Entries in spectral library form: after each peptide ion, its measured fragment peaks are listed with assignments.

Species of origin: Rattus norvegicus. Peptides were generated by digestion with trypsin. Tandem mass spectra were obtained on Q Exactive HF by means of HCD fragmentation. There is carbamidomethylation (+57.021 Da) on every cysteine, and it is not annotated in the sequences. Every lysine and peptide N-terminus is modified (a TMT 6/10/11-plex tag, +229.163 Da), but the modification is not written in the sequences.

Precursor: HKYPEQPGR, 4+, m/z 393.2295
    101.0714(11%) imm. Q
    110.0718(47%) imm. H
    136.0761(21%) imm. Y
    155.0817(31%)
    175.1194(63%) y1
    207.1244(31%)
    215.1606(30%)
    218.0596(13%)
    218.1657(17%)
    227.1032(17%)
    230.1707(54%) intact tag
    235.1197(18%)
    236.4776(13%)
    251.1531(36%)
    272.1714(15%)
    284.1242(18%)
    329.1937(46%) y3
    354.2117(100%)
    359.2038(15%)
    362.7480(42%) b2^2
    363.7461(36%)
    368.2087(91%)
    369.2241(28%)
    428.2672(12%)
    430.2824(26%)
    440.2287(14%) y4-NH3
    444.2807(51%) b3^2
    445.2403(14%)
    472.2895(25%)
    476.7934(94%)
    484.2740(15%)
    501.3000(22%)
    509.7675(20%)
    532.3088(13%)
    543.3295(11%)
    557.3300(21%) b5^2
    560.8226(16%)
    569.8254(44%)
    618.3552(14%)
    628.3809(14%)
Assignment confidence: almost certain, 99%

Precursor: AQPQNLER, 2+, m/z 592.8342
    110.0718(4%)
    112.0871(4%) imm. R-NH3
    115.0872(4%)
    116.0716(3%)
    158.0926(6%) y1-NH3
    175.1193(61%) y1
    216.7319(36%)
    226.1176(3%)
    230.1706(18%) intact tag
    232.1407(13%)
    248.1786(3%)
    273.2126(7%) a1
    301.2081(12%) b1
    304.2941(7%)
    311.1846(5%)
    329.1937(100%)
    355.0714(3%)
    376.2770(3%)
    384.7161(4%)
    401.2719(4%) a2
    412.5184(3%)
    429.2658(28%) b2
    514.2668(4%) y4-NH3
    584.3174(4%) precursor-NH3^2
    605.2962(7%)
    654.3741(5%) b4
    675.3929(3%)
    676.3665(10%)
    704.3646(21%)
    747.4031(47%)
    756.3984(19%) y6
    768.4185(11%) b5
    773.3849(15%)
    810.3972(5%)
    881.5052(6%) b6
    884.4561(8%) y7
    955.4869(5%)
    1010.5357(10%) b7
    1026.5264(8%)
    1027.5375(24%)
Assignment confidence: almost certain, 99%

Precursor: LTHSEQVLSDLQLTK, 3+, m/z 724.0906
    101.0718(9%) imm. Q
    110.0718(15%) imm. H
    136.0759(9%)
    175.1195(13%)
    230.1709(33%) intact tag
    248.1813(29%)
    367.2310(6%)
    376.2759(46%) y1
    390.2150(6%) b5-H2O^2
    399.2213(12%) b5^2
    407.7339(8%)
    449.2531(13%)
    462.7523(6%)
    463.2517(100%) b6^2
    477.3243(66%) y2
    482.2577(9%)
    489.3595(6%)
    498.7880(25%)
    512.7855(64%) b7^2
    569.3290(18%) b8^2
    581.3621(9%) b3
    590.4089(50%) y3
    603.8418(6%) b9-H2O^2
    661.3516(15%) b10-H2O^2
    670.3575(49%) b10^2
    684.4298(8%)
    701.4464(12%) y4-NH3
    718.4727(32%) y4
    797.4227(13%)
    831.5590(12%) y5
    846.4757(8%)
    903.4947(10%)
    925.4949(11%) b6
    946.5822(11%) y6
    963.0139(9%)
    1008.0382(7%)
    1024.5698(11%) b7
    1033.6115(25%) y7
    1146.6923(10%) y8
    1339.7174(7%) b10
Assignment confidence: almost certain, 99%

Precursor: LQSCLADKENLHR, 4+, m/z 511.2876
    102.0553(16%) imm. E
    110.0717(37%) imm. H
    112.0874(10%) imm. R-NH3
    120.0814(26%)
    133.0438(31%) imm. C(cam)
    136.0758(14%)
    158.0922(15%) y1-NH3
    175.1192(100%) y1
    217.3000(24%)
    217.3268(28%)
    230.1704(33%) intact tag
    248.1813(15%)
    303.1773(21%)
    343.2545(15%) b1
    345.1989(15%)
    376.2768(30%)
    458.2858(11%)
    471.3145(36%) b2
    479.7682(11%)
    503.2707(17%)
    513.3091(16%) y6^2
    529.3058(10%)
    540.3339(10%) b3-H2O
    558.3447(23%) b3
    570.8182(33%) y7^2
    572.3250(23%)
    606.3403(57%) y8^2
    623.3168(9%)
    627.3643(15%)
    662.8768(24%) y9^2
    673.3651(9%)
    678.3610(17%)
    679.3534(9%)
    691.3929(9%)
    718.3826(34%) b4
    719.3914(43%)
    759.3834(9%)
    848.4380(31%)
    865.4319(27%)
    866.4364(30%)
Assignment confidence: almost certain, 99%

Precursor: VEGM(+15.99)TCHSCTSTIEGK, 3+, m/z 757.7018
    110.0717(57%) imm. H
    217.3395(22%)
    217.3671(15%)
    230.1709(47%) intact tag
    248.1807(26%)
    299.0620(30%)
    359.0287(17%)
    376.2758(36%) y1
    433.2984(76%) y2
    458.2833(12%) b2
    485.2401(16%)
    498.7429(12%)
    516.7460(30%)
    530.7409(24%) b7^2
    542.2562(24%)
    562.3401(100%) y3
    574.2592(29%) b8^2
    632.3185(27%)
    654.2755(14%) b9^2
    674.8369(16%) y10^2
    675.4321(51%) y4
    676.4261(16%)
    695.7922(13%) b10-H2O^2
    725.3917(51%)
    730.3517(15%)
    736.3655(65%) precursor-CH4SO^3
    748.8666(15%)
    749.3530(13%)
    751.7032(25%) precursor-H2O^3
    776.4742(48%) y5
    780.8240(15%)
    789.8346(21%) b12-H2O^2
    859.4125(19%)
    863.5057(53%) y6
    923.4168(27%) b6
    964.5500(35%) y7
    1026.4855(12%)
    1124.5905(38%) y8
    1211.6168(33%) y9
    1359.6941(21%)
Assignment confidence: almost certain, 99%